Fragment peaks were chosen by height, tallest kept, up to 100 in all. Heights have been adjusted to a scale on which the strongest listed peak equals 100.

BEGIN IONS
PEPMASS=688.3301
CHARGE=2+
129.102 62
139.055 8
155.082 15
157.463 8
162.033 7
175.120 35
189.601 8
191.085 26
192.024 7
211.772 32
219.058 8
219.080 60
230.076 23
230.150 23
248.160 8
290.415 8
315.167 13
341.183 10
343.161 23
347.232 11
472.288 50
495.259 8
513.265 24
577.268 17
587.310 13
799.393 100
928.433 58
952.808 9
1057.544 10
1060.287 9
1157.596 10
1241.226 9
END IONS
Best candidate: M(+15.99)ATKEPDDTPVR
Match confidence: 99%
Chemical formula: C56H94N16O22S
Error: +0.5 ppm
Protein match: DEAD-box ATP-dependent RNA helicase CshA (cshA, P96614)
Position in protein: 422-433
Assigned peaks: 155.082 b2-CH4SO; 175.120 y1; 191.085 a2; 219.080 b2; 230.150 internal TK; 343.161 y6-NH3²⁺; 472.288 y4; 513.265 b5-CH4SO; 577.268 b5; 587.310 y5; 799.393 y7; 928.433 y8; 1157.596 y10

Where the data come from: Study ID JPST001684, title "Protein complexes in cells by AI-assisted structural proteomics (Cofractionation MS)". Source organism: Bacillus subtilis subsp. subtilis str. 168. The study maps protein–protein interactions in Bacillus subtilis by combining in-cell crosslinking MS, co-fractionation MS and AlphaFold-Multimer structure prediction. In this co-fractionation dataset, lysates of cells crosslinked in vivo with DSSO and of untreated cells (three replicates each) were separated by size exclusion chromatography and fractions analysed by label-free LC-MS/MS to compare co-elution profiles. Conditions of this sample: strain: 168. Protease: trypsin. MS instrument: Q Exactive.